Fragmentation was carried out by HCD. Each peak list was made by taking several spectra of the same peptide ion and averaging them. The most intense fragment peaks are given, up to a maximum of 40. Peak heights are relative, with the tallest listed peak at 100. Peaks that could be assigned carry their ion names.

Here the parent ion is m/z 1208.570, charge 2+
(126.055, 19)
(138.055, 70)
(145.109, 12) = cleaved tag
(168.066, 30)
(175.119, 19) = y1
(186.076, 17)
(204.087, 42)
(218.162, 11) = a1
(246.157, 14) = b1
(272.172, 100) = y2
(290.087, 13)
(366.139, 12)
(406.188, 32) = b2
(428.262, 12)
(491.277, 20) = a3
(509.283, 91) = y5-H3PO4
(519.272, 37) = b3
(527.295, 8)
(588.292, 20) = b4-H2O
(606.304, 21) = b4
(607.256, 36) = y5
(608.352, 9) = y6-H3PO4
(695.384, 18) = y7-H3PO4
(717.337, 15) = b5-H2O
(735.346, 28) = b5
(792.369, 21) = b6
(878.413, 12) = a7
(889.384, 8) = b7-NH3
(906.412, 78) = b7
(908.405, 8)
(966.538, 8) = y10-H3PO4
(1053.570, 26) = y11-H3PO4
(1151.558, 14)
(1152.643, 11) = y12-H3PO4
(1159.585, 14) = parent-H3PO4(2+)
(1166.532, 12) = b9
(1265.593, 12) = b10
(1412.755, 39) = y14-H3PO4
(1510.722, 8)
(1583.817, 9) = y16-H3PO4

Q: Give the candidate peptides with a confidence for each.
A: [iTRAQ4plex]-TC[Carbamidomethyl]LSEGNPYVSSALSVPAS[Phospho]PR
Assignment confidence: fairly high, 90%
Next best: [iTRAQ4plex]-TC[Carbamidomethyl]LSEGNPYVSSLASVPAS[Phospho]PR (very low, 5%)

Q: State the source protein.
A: Pleckstrin homology-like domain family B member 2 (Phldb2, Q8K1N2), residues 315 to 335.